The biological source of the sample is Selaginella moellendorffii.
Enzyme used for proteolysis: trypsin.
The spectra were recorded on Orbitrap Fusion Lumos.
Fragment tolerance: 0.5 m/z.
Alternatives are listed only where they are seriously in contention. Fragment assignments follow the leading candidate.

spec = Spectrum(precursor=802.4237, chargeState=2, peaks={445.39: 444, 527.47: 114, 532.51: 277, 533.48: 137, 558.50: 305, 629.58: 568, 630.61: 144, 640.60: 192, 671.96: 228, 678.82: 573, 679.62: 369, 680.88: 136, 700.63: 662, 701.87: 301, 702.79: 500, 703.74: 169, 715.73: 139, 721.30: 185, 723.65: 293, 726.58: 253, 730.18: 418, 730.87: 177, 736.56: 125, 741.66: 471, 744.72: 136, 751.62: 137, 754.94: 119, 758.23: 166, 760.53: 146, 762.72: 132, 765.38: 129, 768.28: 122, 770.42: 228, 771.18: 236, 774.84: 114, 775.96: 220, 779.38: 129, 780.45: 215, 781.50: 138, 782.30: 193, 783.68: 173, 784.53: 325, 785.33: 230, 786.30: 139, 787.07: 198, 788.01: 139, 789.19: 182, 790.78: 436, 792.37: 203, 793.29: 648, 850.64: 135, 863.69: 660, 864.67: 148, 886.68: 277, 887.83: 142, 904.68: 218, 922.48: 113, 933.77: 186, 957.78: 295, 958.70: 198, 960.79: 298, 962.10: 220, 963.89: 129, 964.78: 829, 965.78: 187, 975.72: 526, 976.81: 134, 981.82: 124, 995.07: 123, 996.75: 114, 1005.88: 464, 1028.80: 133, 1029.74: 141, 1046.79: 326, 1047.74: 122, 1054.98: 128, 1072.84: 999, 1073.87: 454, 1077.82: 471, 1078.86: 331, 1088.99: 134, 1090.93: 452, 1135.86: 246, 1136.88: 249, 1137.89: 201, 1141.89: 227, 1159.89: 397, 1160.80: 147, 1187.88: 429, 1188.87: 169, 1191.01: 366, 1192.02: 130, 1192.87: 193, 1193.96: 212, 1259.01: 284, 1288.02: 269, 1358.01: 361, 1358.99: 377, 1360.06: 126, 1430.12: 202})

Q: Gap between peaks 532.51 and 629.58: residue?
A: Spacing 97.07 -> proline (P), residue mass 97.05.

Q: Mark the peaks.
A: 1072.84 -> y10, 793.29 -> precursor-H2O^2, 629.58 -> b6, 975.72 -> y9, 1073.87 -> y10 13C, 1187.88 -> y11, 1358.99 -> y13 13C, 1358.01 -> y13, 957.78 -> y9-H2O, 1259.01 -> y12, 532.51 -> b5, 726.58 -> b7-H2O, 1188.87 -> y11 13C, 630.61 -> b6 13C, 533.48 -> y5, 976.81 -> y9 13C

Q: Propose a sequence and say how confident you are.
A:
* VM(+15.99)VADPDTILSGLTR, probability 95%

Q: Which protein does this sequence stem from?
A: S1 motif domain-containing protein (SELMODRAFT_270064, D8TDD1), residues 148 to 162 (other genes whose proteins hold it: 1).

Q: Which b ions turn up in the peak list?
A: b5 and b6.

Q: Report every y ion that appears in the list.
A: y5, y9, y10, y11, y12 and y13.